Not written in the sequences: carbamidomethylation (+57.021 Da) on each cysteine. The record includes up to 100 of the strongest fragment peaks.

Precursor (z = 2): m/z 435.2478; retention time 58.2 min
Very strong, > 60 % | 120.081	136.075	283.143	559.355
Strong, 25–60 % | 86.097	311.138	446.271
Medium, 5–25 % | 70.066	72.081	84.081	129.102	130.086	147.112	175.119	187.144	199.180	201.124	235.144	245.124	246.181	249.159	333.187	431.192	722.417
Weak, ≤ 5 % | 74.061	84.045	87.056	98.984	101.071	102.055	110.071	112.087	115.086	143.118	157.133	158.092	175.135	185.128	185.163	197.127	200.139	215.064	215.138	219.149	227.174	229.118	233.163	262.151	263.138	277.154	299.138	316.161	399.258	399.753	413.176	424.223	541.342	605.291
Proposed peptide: FYLLASR [confident]
Mass error: +0.4 ppm
Taxon: Nasonia vitripennis
Neutral mass: 868.481 Da
Order not shown by the fragments: none
Peaks accounted for: 86.097 -> immonium L/I | 112.087 -> immonium R-NH3 | 120.081 -> immonium F | 136.075 -> immonium Y | 157.133 -> LA-CO internal | 158.092 -> y1-NH3 | 175.119 -> y1 | 185.128 -> LA internal | 199.180 -> LL-CO internal | 227.174 -> LL internal | 245.124 -> y2-NH3 | 249.159 -> YL-CO internal | 262.151 -> y2 | 277.154 -> YL internal | 283.143 -> a2 | 311.138 -> b2 | 316.161 -> y3-NH3 | 333.187 -> y3 | 424.223 -> b3 | 446.271 -> y4 | 541.342 -> y5-H2O | 559.355 -> y5 | 722.417 -> y6

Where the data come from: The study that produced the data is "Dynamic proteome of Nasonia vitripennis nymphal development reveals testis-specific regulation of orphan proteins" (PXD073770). Organism of origin: Nasonia vitripennis. The proteins underwent trypsin digestion. The measurements were made on Q Exactive HF.